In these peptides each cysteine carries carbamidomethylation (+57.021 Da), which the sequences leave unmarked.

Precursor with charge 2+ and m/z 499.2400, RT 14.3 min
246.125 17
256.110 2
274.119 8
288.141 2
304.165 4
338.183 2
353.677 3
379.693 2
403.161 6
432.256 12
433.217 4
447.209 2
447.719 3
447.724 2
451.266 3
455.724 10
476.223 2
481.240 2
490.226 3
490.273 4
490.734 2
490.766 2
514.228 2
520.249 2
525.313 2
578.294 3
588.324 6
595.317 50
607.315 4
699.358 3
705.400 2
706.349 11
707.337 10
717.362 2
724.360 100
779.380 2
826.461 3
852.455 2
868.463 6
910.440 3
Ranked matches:
  SWEYKER, probability 99%
Modifications: none; Chemical formula: C45H64N12O14; Theoretical neutral mass: 996.4665 Da; Error: -1.0 ppm; Matched intensity: 78%; Cleavages seen: 5 of 6; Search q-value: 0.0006; Protein: Acetyl-coenzyme A carboxylase carboxyl transferase subunit alpha (accA, A0ABY0M121); Protein positions: 236-242; Measured neutral mass: 996.465 Da
Identified fragments:
246.125 17 a2
256.110 2 b2-H2O
274.119 8 b2
288.141 2 unassigned
304.165 4 y2
338.183 2 unassigned
353.677 3 y5-H2O 2+
379.693 2 unassigned
403.161 6 b3
432.256 12 y3
433.217 4 unassigned
447.209 2 y6-NH3 2+
447.719 3 unassigned
447.724 2 unassigned
451.266 3 unassigned
455.724 10 y6 2+
476.223 2 unassigned
481.240 2 unassigned
490.226 3 unassigned
490.273 4 unassigned
490.734 2 precursor-NH3 2+
490.766 2 unassigned
514.228 2 unassigned
520.249 2 unassigned
525.313 2 unassigned
578.294 3 y4-NH3
588.324 6 unassigned
595.317 50 y4
607.315 4 unassigned
699.358 3 unassigned
705.400 2 unassigned
706.349 11 y5-H2O
707.337 10 y5-NH3
717.362 2 unassigned
724.360 100 y5
779.380 2 unassigned
826.461 3 unassigned
852.455 2 unassigned
868.463 6 unassigned
910.440 3 y6

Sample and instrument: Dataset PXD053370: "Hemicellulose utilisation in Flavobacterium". Sample origin: Flavobacterium sp. F52. Recorded for this sample: strain: DSM2064 (UW101); material: whole cells; medium: minimal A medium with glucose. The proteins were cleaved with trypsin. Acquisition instrument: Orbitrap Fusion.